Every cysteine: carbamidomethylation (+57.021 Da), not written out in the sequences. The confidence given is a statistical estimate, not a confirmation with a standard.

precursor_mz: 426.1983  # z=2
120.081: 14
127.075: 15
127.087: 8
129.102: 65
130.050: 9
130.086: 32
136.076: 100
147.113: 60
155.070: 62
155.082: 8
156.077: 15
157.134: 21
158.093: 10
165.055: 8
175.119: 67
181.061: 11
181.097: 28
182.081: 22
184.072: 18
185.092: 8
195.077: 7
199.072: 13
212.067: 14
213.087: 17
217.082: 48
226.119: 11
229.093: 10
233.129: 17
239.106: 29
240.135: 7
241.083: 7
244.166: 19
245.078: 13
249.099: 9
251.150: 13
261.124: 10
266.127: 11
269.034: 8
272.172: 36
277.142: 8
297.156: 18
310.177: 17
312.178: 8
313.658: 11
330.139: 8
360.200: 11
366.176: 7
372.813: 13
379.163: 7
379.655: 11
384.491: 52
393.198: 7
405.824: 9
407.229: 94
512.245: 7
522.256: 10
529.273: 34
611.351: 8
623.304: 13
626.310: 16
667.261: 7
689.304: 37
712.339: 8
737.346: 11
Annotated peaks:
m/z 147.113: y1 +K
m/z 310.177: y2 +Y
m/z 407.229: y3 +P
m/z 522.256: y4 +D
m/z 623.304: y5 +T
m/z 737.346: y6 +N
m/z 229.093: b2 +NN
m/z 330.139: b3 +T
m/z 129.102: y1-H2O
m/z 130.086: y1-NH3
m/z 212.067: b2-NH3
m/z 136.076: imm(Y)
Match: NNTDPYK
Reliability: 0.99
Alternatives: n/a
PTMs: none
Molecular formula: C36H54N10O14
Theoretical neutral mass: 850.3821 Da
Precursor error: -0.1 ppm
Matched intensity: 33%
Backbone bonds with an ion: 6 of 6
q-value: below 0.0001
Neutral mass: 850.382 Da
Residues the ladder does not order: none

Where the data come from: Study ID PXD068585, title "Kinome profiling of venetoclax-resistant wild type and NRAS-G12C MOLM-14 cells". Sample from Homo sapiens. Experimental condition: strain: MOLM-14; material: cells; genotype: NRAS G12C; extract: multiplexed kinase inhibitor bead enrichment. The enzyme used for digestion was trypsin. Measured on Q Exactive HF (HCD).